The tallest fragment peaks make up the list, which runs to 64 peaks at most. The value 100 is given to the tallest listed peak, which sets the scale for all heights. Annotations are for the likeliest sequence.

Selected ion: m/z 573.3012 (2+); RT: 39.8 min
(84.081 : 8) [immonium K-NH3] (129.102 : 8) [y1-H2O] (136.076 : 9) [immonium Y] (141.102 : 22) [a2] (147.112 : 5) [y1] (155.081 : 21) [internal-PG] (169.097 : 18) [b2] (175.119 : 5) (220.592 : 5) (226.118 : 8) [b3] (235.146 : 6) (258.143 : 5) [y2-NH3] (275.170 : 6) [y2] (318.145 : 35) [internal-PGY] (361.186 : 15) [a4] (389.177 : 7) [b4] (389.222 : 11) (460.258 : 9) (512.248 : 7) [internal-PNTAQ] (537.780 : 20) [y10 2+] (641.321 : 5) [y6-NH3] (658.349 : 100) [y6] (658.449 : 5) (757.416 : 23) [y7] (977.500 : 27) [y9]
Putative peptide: APGYVPNTAQK
Match probability: 99%
Modifications: none
Molecular formula: C51H80N14O16
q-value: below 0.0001
Protein: Tyrosine--tRNA ligase (CHLRE_13g606050v5, A8JAY5)
Organism: Chlamydomonas reinhardtii

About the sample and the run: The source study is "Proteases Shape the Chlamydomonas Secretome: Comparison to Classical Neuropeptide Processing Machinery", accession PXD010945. This one is from Chlamydomonas reinhardtii. Conditions of this sample: material: soluble secretome of mating gametes; extract: SDS-PAGE gel slice, tryptic digest. Proteins were subjected to digestion with trypsin. Spectra from Orbitrap Fusion.